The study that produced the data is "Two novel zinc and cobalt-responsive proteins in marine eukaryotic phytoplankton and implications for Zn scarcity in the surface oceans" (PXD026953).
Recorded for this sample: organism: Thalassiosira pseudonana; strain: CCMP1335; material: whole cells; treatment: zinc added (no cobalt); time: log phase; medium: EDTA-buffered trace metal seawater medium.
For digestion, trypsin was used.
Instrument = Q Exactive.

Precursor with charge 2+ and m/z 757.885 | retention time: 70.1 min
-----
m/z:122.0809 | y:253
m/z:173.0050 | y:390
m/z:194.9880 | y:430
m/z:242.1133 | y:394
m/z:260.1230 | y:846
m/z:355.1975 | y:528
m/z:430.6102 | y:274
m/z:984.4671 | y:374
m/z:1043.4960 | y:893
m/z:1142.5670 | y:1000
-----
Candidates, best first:
  TGTIVTEEDAHTIK | 60%
Fragment matches: 1142.5670 is y10; 1043.4960 is y9; 260.1230 is b3; 355.1975 is b4-H2O; 242.1133 is b3-H2O